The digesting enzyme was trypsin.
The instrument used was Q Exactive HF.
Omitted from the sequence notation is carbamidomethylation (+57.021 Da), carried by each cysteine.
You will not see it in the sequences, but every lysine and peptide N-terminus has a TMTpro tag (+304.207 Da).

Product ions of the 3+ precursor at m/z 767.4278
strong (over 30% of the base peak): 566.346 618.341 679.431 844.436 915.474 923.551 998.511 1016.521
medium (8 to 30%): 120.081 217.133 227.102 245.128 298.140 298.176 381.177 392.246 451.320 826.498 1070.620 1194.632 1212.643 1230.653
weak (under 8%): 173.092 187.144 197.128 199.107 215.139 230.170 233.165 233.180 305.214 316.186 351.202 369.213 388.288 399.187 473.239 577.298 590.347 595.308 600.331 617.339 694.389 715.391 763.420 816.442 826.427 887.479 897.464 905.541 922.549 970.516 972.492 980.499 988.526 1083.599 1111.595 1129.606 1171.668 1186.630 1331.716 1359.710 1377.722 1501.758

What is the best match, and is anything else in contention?
SPEPEATLTFPFLDK - 99%

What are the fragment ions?
b3	618.34
y5	923.55
b6	915.47
b5	844.44
b7-H2O	998.51
y2	566.35
y3	679.43
b7	1016.52
y1	451.32
immonium F	120.08
y4	826.50
b1	392.25
b9-H2O	1212.64
int PE	227.10
int FP-CO	217.13
y6	1070.62
int FP	245.13
int TLT-H2O	298.18
b9	1230.65
int PEA	298.14
y7	1171.67
int TL-CO	187.14
int PE-CO	199.11
b4	715.39
b8-H2O	1111.60
b8	1129.61
whole tag	305.21
a3	590.35
b5-H2O	826.43
a5	816.44
b6-H2O	897.46
int PEAT	399.19
int TL-H2O	197.13
a6	887.48
a7	988.53
y5-H2O	905.54
int TL	215.14
int PFLD	473.24
int AT	173.09
b10-H2O	1359.71
b3-H2O	600.33
int TLT	316.19
b10	1377.72

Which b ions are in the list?
b1, b3, b4, b5, b6, b7, b8, b9 and b10.